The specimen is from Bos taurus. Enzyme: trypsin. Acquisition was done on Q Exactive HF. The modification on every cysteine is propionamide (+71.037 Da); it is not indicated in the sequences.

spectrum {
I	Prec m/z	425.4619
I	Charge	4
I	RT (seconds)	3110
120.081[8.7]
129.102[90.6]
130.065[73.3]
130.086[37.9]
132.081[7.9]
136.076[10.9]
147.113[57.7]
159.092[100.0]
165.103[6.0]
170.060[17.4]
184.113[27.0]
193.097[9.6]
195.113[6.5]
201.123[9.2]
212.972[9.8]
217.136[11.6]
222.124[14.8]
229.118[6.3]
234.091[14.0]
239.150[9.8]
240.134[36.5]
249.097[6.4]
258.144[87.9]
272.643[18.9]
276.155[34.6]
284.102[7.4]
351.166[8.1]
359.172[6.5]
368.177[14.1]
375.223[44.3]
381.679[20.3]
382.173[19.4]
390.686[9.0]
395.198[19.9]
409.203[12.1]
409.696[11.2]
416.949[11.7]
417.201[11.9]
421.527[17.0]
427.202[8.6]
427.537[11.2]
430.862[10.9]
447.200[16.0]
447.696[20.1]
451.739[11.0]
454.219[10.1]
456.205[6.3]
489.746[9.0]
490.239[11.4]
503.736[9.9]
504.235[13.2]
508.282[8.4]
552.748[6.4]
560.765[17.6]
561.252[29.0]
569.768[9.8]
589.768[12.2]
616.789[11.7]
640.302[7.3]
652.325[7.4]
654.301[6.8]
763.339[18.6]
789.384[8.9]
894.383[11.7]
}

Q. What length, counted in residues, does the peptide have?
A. The peptide is 13 residues long.

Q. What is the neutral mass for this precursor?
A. The value is 1697.818 Da, the product of (m/z − 1.00728) and 4.

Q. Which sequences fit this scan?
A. QKEQEHMINWVEK, probability 99%

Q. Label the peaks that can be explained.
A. imm. W (159.092) | y1-H2O (129.102) | y2-H2O (258.144) | y1 (147.113) | y3 (375.223) | y1-NH3 (130.086) | b2-NH3 (240.134) | y2 (276.155) | b9-NH3++ (561.252) | b6-H2O++ (381.679) | b7-NH3++ (447.696) | b6-NH3++ (382.173) | y4-NH3++ (272.643) | b6-NH3 (763.339) | b9-H2O++ (560.765) | b7-H2O++ (447.200) | b8-NH3++ (504.235) | b7-NH3 (894.383) | b9++ (569.768) | b2-H2O (239.150) | VE-CO internal (201.123) | b6++ (390.686) | b2-H2O++ (120.081) | b10-NH3++ (654.301) | MIN internal (359.172) | b7++ (456.205) | VE internal (229.118)

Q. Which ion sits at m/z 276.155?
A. m/z 276.155 corresponds to y2, i.e. the last 2 residues (EK), charge 1+.